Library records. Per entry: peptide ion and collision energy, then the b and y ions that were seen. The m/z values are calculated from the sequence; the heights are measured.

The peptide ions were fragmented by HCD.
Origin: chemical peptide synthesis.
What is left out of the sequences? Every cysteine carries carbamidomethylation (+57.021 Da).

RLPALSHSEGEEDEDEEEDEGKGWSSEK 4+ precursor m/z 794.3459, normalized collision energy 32
147.113	35	y1
270.192	19	b2
276.155	12	y2
363.187	23	y3
388.232	37	b7++
411.211	4	y7++
431.748	49	b8++
438.282	19	b4
439.722	15	y8++
450.219	41	y4
496.270	35	b9++
504.243	17	y9++
524.780	26	b10++
551.366	47	b5
561.757	18	y10++
589.302	57	b11++
626.278	16	y11++
636.299	18	y5
638.398	88	b6
653.823	39	b12++
690.799	14	y12++
693.320	83	y6
711.336	80	b13++
755.321	14	y13++
775.457	33	b7
775.858	44	b14++
812.834	8	y14++
821.415	13	y7
833.371	100	b15++
846.328	7	y22+++
862.489	7	b8
877.355	11	y15++
878.437	44	y8
897.892	56	b16++
909.055	2	b24+++
934.869	10	y16++
962.414	24	b17++
967.076	2	b26+++
969.064	4	y26+++
999.390	12	y17++
1007.479	23	y9
1026.935	11	b18++
1063.911	3	y18++
1084.448	18	b19++
1092.422	19	y19++
1122.506	29	y10
1148.970	9	b20++
1156.943	12	y20++
1200.459	20	y21++
1251.549	21	y11
1306.639	3	b12
1380.591	11	y12
1421.666	3	b13
1509.634	3	y13
1624.661	3	y14

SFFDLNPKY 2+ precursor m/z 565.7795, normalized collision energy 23
182.081	7	y1
235.108	45	b2
310.176	2	y2
382.176	6	b3
407.229	15	y3
448.729	13	y7++
475.243	2	b8++
497.203	4	b4
521.272	10	y4
522.263	7	y8++
610.287	3	b5
634.356	9	y5
724.330	6	b6
749.383	24	y6
821.383	1	b7
896.451	100	y7
949.478	3	b8
1043.520	1	y8

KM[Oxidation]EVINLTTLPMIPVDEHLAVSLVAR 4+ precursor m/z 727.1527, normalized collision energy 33
175.119	4	y1
246.156	2	y2
276.138	1	b2
309.170	1	b5++
345.224	2	y3
366.191	7	b6++
422.733	11	b7++
458.309	1	y4
473.257	4	b8++
483.298	20	y9++
504.249	7	b4
545.341	8	y5
547.819	4	y10++
582.991	9	y16+++
605.333	6	y11++
617.333	10	b5
644.409	7	y6
654.867	3	y12++
693.360	1	b18+++
703.394	100	y13++
715.446	17	y7
731.376	28	b6
759.936	20	y14++
825.456	5	y15++
828.530	9	y8
844.460	12	b7
873.982	43	y16++
930.524	2	y17++
945.507	3	b8
965.589	7	y9
1046.555	7	b9
1094.632	6	y10
1159.639	4	b10
1209.659	5	y11
1308.727	3	y12
1405.780	32	y13
1518.864	1	y14